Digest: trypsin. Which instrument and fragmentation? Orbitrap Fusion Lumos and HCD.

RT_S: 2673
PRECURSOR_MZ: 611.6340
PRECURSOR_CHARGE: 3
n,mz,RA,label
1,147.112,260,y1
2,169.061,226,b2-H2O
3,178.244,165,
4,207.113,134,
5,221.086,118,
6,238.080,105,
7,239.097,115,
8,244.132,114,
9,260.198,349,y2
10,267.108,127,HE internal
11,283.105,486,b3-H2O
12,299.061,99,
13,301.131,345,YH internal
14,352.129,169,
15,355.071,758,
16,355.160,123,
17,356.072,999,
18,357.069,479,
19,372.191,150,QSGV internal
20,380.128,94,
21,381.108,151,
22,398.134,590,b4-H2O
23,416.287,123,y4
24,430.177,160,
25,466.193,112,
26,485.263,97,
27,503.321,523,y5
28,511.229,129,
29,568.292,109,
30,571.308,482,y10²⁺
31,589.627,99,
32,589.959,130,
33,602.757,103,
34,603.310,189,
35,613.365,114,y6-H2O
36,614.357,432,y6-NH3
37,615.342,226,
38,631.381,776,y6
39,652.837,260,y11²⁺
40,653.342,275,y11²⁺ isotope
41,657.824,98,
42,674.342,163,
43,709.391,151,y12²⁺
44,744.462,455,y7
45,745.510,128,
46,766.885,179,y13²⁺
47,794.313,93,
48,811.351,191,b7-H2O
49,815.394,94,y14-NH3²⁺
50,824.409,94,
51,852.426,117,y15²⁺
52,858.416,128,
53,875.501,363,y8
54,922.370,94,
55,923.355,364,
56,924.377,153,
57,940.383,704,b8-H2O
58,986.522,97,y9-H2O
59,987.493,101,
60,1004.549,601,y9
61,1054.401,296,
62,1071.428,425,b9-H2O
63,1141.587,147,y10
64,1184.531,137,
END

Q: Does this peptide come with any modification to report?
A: No, none.

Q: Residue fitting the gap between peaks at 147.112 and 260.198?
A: The gap amounts to 113.086; the matching residue is leucine or isoleucine (L/I) at residue mass 113.084.

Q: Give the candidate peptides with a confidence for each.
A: EGNDLYHEMIQSGVIK
Est. probability: 99%
Other contenders: none in contention

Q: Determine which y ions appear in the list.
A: y1, y2, y4, y5, y6, y7, y8, y9, y10, y11, y12, y13 and y15.

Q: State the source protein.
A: Uncharacterized protein (I4F81_006437, A0ACC3C0N1, Pyropia yezoensis), residues 275 to 290.

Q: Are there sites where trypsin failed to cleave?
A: The peptide contains none.